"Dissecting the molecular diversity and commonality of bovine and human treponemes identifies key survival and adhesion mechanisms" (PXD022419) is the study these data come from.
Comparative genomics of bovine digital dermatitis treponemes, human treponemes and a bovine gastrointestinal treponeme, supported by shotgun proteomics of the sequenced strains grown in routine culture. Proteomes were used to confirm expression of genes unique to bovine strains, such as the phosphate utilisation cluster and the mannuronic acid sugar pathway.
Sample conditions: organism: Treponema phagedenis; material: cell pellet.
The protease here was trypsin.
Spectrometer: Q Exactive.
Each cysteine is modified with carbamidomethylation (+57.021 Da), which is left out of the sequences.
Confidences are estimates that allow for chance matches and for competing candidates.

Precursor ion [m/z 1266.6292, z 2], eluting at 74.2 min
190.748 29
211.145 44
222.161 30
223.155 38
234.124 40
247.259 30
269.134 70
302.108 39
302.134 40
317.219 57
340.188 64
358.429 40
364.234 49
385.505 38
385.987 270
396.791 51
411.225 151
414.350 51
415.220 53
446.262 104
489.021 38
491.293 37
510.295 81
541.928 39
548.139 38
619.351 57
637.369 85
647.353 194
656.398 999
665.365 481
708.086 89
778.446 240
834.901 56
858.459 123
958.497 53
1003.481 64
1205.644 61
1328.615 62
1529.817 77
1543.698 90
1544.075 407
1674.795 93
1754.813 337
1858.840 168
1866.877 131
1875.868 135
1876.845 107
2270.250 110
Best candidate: ETALLHISEMSDSFISDPLEAVK - probable, 90%
Elemental formula: C111H178N26O39S
Monoisotopic mass: 2531.2465 Da
Precursor error: -1.1 ppm
Backbone bonds with an ion: 9 of 22
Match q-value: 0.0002
Neutral mass: 2531.244 Da
Residues the ladder does not order: E1-A3, L5-H6, S8-D12, S13-I15, S16-D17, P18-L19, A21-K23
Ions assigned: y3 (317.219), y4 (446.262), y6 (656.398), y8 (858.459), y11 (1205.644), y16 (1754.813), b3 (302.134), b4 (415.220), b6 (665.365), b7 (778.446), b15 (1674.795), b17 (1876.845), b5-H2O (510.295), b6-H2O (647.353), b14-H2O (1543.698), b17-H2O (1858.840), a6 (637.369), int. PL (211.145), int. PLE (340.188), int. LLH (364.234), int. PLEA (411.225)